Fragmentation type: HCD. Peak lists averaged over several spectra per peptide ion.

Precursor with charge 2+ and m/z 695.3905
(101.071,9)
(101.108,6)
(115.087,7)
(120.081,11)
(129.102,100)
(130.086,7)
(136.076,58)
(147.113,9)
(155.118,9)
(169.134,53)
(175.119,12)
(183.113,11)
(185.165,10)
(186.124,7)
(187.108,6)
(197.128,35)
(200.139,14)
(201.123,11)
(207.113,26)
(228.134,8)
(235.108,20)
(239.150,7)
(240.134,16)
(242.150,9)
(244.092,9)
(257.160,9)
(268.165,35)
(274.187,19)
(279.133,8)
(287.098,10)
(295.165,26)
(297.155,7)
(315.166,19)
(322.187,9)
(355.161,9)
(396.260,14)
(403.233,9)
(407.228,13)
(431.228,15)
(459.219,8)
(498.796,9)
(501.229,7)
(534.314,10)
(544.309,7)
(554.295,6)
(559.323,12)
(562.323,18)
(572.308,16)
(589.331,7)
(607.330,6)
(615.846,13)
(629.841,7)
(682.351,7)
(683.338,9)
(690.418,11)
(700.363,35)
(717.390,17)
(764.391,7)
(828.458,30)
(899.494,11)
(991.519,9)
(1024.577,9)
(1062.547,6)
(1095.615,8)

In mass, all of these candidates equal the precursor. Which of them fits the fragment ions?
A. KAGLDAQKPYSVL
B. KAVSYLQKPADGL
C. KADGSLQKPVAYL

C, that is, KADGSLQKPVAYL. Matching b and y ions: 3 for A, 2 for B and 12 for C.

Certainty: very strong
Marked peaks: [(101.071, "Q immonium"), (101.108, "a1+"), (136.076, "Y immonium"), (183.113, "b2-NH3+"), (200.139, "b2+"), (244.092, "int. ADG"), (268.165, "int. PVA"), (295.165, "y2+"), (297.155, "b3-H2O+"), (315.166, "b3+"), (355.161, "b4-NH3+"), (396.260, "int. KPVA"), (431.228, "a5+"), (459.219, "b5+"), (544.309, "a6+"), (554.295, "b6-H2O+"), (562.323, "y5+"), (572.308, "b6+"), (629.841, "b12++"), (682.351, "b7-H2O+"), (683.338, "b7-NH3+"), (690.418, "y6+"), (700.363, "b7+"), (828.458, "b8+"), (1024.577, "b10+"), (1095.615, "b11+")]